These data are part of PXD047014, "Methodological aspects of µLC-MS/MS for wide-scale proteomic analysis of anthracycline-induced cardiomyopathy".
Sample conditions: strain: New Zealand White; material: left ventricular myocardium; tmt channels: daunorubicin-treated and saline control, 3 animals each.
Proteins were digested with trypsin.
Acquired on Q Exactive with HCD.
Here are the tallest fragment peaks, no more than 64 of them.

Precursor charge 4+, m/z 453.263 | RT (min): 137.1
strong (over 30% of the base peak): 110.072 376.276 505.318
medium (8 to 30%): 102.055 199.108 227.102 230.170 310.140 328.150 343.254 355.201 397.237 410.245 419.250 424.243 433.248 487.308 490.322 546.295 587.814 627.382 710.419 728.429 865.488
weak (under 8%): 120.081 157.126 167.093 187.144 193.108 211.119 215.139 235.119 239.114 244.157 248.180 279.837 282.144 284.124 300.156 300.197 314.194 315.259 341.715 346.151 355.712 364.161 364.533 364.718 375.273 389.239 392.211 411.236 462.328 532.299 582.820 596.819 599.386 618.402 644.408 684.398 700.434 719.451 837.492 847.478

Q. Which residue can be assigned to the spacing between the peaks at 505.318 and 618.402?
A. They sit 113.084 apart, and that matches leucine or isoleucine (L/I) (residue mass 113.084).

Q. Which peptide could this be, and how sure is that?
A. [TMT6plex]-LFHTHPETLEK[TMT6plex]
Confidence in the match: near certain, 99%
Close rivals: n/a

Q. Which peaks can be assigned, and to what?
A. imm. H 110.072; y2 505.318; y1 376.276; whole tag 230.170; PE internal 227.102; b4 728.429; b2 490.322; b5²⁺ 433.248; PET-H2O internal 310.140; imm. E 102.055; b3 627.382; PE-CO internal 199.108; y2-H2O 487.308; b1 343.254; b4-H2O 710.419; b5 865.488; PET internal 328.150; b5-H2O²⁺ 424.243; b7²⁺ 546.295; b8-H2O²⁺ 587.814; TL-CO internal 187.144; HT-CO internal 211.119; y3 618.402; y2-H2O²⁺ 244.157; a5 837.492; HT internal 239.114; a1 315.259; b3²⁺ 314.194; b4-H2O²⁺ 355.712; a3 599.386; a4 700.434; HP internal 235.119; b4²⁺ 364.718; imm. F 120.081; a2 462.328; y4 719.451; b5-H2O 847.478; b7³⁺ 364.533; HPE-H2O internal 346.151; b8²⁺ 596.819; TL internal 215.139; HPE internal 364.161

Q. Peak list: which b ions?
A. b1, b2, b3, b4, b5, b7 and b8.

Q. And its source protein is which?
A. Myoglobin (MB, P02170), residues 33 to 43.